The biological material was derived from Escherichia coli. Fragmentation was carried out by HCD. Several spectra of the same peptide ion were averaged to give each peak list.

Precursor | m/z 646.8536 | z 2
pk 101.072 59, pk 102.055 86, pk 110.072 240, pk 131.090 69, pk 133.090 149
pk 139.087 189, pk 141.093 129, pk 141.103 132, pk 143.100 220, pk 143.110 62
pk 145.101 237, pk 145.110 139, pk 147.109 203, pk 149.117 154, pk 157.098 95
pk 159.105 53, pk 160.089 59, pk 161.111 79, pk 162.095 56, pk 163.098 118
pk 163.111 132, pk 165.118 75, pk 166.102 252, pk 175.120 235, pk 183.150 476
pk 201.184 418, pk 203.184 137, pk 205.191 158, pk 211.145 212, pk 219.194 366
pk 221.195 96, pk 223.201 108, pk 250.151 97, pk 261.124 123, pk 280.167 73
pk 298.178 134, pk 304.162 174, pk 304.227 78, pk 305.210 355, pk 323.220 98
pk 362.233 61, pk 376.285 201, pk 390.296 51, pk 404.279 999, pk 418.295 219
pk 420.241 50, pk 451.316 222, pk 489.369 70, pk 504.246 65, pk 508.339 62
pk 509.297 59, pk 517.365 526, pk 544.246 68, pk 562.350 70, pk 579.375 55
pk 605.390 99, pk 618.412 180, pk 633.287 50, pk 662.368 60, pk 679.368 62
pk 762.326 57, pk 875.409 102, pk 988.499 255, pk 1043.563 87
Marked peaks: y(1) = 175.120, y(2) = 304.162, y(4) = 504.246, y(5) = 633.287, y(6) = 762.326, y(7) = 875.409, b(1) = 418.295, a(1) = 390.296, E immonium = 102.055, whole tag = 305.210
Proposed peptide: (itraq8)-LIEEAEER
P(correct): 0.90
Lower-ranked matches: none in contention
Molecular formula: C48[13C]7H93N14[15N]O20; Matched intensity: 14%; Backbone bonds with an ion: 6 of 7; Species: Escherichia coli; Residues whose order the peaks leave open: A5-E6